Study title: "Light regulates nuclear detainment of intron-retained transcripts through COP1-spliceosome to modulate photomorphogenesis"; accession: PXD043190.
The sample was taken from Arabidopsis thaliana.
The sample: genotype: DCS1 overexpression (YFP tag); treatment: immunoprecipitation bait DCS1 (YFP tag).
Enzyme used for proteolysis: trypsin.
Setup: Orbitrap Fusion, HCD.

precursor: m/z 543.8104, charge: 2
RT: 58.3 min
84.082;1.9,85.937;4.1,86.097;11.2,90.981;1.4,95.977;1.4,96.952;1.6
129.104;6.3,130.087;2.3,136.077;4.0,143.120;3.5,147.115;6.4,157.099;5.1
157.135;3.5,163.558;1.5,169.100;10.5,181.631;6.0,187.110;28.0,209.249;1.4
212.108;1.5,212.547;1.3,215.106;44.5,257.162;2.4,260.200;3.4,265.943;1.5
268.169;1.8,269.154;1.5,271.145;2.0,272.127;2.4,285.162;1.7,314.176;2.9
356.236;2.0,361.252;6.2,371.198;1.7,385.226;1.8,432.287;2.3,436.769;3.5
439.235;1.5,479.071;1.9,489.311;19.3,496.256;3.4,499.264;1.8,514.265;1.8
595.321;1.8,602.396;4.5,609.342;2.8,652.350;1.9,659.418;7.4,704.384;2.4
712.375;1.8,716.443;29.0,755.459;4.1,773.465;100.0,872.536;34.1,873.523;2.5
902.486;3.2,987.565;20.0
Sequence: VDVGGGIGATLK
Probability correct: 0.99
PTMs: none; Chemical formula: C47H83N13O16; Explained intensity: 81%; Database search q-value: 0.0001; Residues the ladder does not order: none
Ions assigned:
84.082;1.9 "immonium K-NH3",85.937;4.1 "unknown",86.097;11.2 "immonium L/I",90.981;1.4 "unknown",95.977;1.4 "unknown",96.952;1.6 "unknown"
129.104;6.3 "y1-H2O",130.087;2.3 "y1-NH3",136.077;4.0 "unknown",143.120;3.5 "unknown",147.115;6.4 "y1",157.099;5.1 "int VG"
157.135;3.5 "unknown",163.558;1.5 "unknown",169.100;10.5 "unknown",181.631;6.0 "unknown",187.110;28.0 "a2",209.249;1.4 "unknown"
212.108;1.5 "unknown",212.547;1.3 "unknown",215.106;44.5 "b2",257.162;2.4 "unknown",260.200;3.4 "y2",265.943;1.5 "unknown"
268.169;1.8 "unknown",269.154;1.5 "unknown",271.145;2.0 "int VGGG",272.127;2.4 "int DVG",285.162;1.7 "int GGGI",314.176;2.9 "b3"
356.236;2.0 "unknown",361.252;6.2 "y3",371.198;1.7 "b4",385.226;1.8 "unknown",432.287;2.3 "y4",436.769;3.5 "y10++"
439.235;1.5 "unknown",479.071;1.9 "unknown",489.311;19.3 "y5",496.256;3.4 "unknown",499.264;1.8 "unknown",514.265;1.8 "unknown"
595.321;1.8 "unknown",602.396;4.5 "y6",609.342;2.8 "unknown",652.350;1.9 "unknown",659.418;7.4 "y7",704.384;2.4 "unknown"
712.375;1.8 "unknown",716.443;29.0 "y8",755.459;4.1 "y9-H2O",773.465;100.0 "y9",872.536;34.1 "y10",873.523;2.5 "unknown"
902.486;3.2 "unknown",987.565;20.0 "y11"